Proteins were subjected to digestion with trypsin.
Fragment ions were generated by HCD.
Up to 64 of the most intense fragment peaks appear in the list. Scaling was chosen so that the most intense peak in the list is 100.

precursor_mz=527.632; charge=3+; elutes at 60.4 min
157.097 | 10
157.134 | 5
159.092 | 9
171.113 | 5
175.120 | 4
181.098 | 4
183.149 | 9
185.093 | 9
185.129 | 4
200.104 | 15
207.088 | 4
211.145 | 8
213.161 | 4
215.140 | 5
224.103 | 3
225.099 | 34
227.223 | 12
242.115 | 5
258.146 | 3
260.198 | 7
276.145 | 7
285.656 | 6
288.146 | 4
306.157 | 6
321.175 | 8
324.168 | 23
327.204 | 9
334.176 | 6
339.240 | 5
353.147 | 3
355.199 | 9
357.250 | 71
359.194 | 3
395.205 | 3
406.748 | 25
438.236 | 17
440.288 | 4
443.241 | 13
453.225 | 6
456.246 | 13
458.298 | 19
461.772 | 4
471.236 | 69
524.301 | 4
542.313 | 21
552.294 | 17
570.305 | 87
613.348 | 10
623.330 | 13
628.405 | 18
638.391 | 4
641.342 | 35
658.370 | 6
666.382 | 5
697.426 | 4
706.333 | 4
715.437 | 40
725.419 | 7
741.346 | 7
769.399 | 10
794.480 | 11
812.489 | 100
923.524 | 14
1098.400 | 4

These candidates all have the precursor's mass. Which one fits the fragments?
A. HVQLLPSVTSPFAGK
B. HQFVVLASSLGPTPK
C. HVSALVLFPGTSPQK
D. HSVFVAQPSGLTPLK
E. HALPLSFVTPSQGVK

Answer: D, HSVFVAQPSGLTPLK. b and y ions matched: 0 for A, 1 for B, 2 for C, 15 for D and 0 for E.

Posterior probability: 99%
Fragment assignments: 157.10 -> int PS-28 | 171.11 -> int VA | 183.15 -> int PL-28 | 185.09 -> int PS | 200.10 -> int AQ | 207.09 -> b_2-18 | 211.15 -> int PL | 215.14 -> int LT | 224.10 -> int PSG-18 | 225.10 -> b_2 | 242.12 -> int PSG | 258.15 -> int SGL | 260.20 -> y_2 | 285.66 -> b_5^2+ | 306.16 -> b_3-18 | 321.18 -> b_6^2+ | 324.17 -> b_3 | 334.18 -> int SVF | 339.24 -> y_3-18 | 355.20 -> int PSGL | 357.25 -> y_3 | 359.19 -> int SGLT | 406.75 -> y_8^2+ | 440.29 -> y_4-18 | 443.24 -> a_4 | 453.23 -> b_4-18 | 456.25 -> int PSGLT | 458.30 -> y_4 | 461.77 -> y_9-18^2+ | 471.24 -> b_4 | 542.31 -> a_5 | 552.29 -> b_5-18 | 570.31 -> b_5 | 613.35 -> a_6 | 623.33 -> b_6-18 | 628.41 -> y_6 | 641.34 -> b_6 | 697.43 -> y_7-18 | 715.44 -> y_7 | 769.40 -> b_7 | 794.48 -> y_8-18 | 812.49 -> y_8 | 923.52 -> y_9-17